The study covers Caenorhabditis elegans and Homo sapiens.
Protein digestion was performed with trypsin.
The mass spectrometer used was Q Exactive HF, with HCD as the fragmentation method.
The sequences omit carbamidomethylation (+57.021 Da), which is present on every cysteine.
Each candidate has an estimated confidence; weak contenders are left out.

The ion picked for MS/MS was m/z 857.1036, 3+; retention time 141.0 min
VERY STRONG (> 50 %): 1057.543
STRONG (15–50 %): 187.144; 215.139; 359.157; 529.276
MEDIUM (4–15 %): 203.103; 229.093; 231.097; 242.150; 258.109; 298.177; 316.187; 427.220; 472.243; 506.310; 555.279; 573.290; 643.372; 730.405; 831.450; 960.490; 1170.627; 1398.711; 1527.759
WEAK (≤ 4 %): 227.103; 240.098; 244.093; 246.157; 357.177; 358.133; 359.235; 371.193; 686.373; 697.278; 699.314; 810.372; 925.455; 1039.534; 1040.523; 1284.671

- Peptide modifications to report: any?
  No modifications to list.

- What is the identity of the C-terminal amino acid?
  R (arginine).

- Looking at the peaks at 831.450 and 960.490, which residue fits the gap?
  With a residue mass of 129.043, glutamate (E) matches the gap of 129.040.

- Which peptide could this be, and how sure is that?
  TITEQIQEVENNIPETSHFLAR [99%]

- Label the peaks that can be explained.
  187.144 [a(2)], 203.103 [int(TE-28)], 215.139 [b(2)], 227.103 [int(PE)], 229.093 [int(NN)], 231.097 [int(TE)], 240.098 [int(EQ-18)], 242.150 [int(QI)], 244.093 [int(EN)], 246.157 [y(2)], 258.109 [int(EQ)], 298.177 [b(3)-18], 316.187 [b(3)], 357.177 [int(QEV)], 359.157 [int(TEQ)], 371.193 [int(EQI)], 427.220 [b(4)-18], 472.243 [int(ITEQ)], 506.310 [y(4)], 529.276 [y(9)^2+], 555.279 [b(5)-18], 573.290 [b(5)], 643.372 [y(5)], 686.373 [b(6)], 699.314 [int(PETSHF)], 730.405 [y(6)], 831.450 [y(7)], 960.490 [y(8)], 1039.534 [y(9)-18], 1040.523 [y(9)-17], 1057.543 [y(9)], 1170.627 [y(10)], 1284.671 [y(11)], 1398.711 [y(12)], 1527.759 [y(13)]

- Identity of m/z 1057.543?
  The m/z 1057.543 peak is y(9), meaning the last 9 residues (PETSHFLAR), charge 1+.

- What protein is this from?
  Vitellogenin-1 (vit-1, P55155, Caenorhabditis elegans), residues 338 to 359.